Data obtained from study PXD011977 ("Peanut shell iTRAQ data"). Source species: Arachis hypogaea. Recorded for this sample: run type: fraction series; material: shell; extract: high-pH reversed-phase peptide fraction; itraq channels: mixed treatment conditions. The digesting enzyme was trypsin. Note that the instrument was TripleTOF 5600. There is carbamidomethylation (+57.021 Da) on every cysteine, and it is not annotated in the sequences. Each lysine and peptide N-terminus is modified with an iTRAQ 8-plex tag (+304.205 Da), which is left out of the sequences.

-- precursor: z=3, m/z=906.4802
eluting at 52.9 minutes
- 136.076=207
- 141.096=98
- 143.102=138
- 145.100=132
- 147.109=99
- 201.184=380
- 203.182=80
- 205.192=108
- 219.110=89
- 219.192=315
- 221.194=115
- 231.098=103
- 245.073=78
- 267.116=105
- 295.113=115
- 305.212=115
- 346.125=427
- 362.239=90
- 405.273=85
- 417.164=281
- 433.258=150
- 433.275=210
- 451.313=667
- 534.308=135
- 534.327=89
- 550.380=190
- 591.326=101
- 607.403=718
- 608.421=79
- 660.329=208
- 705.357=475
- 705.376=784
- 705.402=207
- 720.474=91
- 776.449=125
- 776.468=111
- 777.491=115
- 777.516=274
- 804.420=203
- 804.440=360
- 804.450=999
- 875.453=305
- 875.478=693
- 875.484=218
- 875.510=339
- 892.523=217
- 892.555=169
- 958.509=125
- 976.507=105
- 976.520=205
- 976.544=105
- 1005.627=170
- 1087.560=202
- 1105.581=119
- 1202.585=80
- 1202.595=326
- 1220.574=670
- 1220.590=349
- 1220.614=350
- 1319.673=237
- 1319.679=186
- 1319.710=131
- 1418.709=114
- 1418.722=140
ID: GATGNVATEDVVYMLDGIGVK
Certainty: 99%
Modifications: only the fixed ones
Molecular formula: C105[13C]14H197N29[15N]2O38S
Monoisotopic mass: 2716.4567 Da
Matched intensity: 53%
Peaks accounted for: b(6) at 804.450; b(5) at 705.376; y(3) at 607.403; y(1) at 451.313; int TED at 346.125; b(10) at 1220.614; y(6)-NH3 at 875.510; b(10)-H2O at 1202.595; int ATED at 417.164; y(5) at 777.516; b(11) at 1319.673; b(7) at 875.484; b(2) at 433.275; Y immonium at 136.076; b(9)-H2O at 1087.560; y(2) at 550.380; y(7) at 1005.627; y(6) at 892.555; b(12) at 1418.722; b(8)-H2O at 958.509; b(9) at 1105.581; int YM at 295.113; intact tag at 305.212; b(8) at 976.544; int YM-CO at 267.116; int TE at 231.098; b(1) at 362.239; b(3) at 534.327; a(2) at 405.273